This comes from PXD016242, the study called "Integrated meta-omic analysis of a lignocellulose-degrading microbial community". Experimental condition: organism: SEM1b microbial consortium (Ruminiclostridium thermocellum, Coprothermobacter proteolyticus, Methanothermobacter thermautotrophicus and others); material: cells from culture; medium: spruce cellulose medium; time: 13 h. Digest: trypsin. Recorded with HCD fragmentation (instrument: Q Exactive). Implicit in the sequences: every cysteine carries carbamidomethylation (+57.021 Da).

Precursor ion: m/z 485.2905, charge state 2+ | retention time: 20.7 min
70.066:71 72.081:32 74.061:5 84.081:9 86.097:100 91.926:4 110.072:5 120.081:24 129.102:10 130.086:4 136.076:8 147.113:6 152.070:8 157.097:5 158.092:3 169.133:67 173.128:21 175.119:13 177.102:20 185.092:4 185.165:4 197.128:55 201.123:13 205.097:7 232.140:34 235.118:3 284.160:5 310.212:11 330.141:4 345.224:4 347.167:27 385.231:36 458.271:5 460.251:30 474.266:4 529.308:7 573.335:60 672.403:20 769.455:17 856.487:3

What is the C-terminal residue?
It is arginine (R).

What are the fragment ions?
175.12,y1
232.14,y2
347.17,y3
460.25,y4
573.34,y5
672.40,y6
769.46,y7
385.23,y7^2
856.49,y8
201.12,b2
158.09,y1-NH3
330.14,y3-NH3
173.13,a2
157.10,int. SP-CO
169.13,int. PV-CO
185.09,int. SP
197.13,int. PV
284.16,int. SPV
310.21,int. PVI
70.07,P immonium
72.08,V immonium
86.10,L/I immonium

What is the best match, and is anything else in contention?
1) ISPVIIN[Deamidated]GR | secure, 99%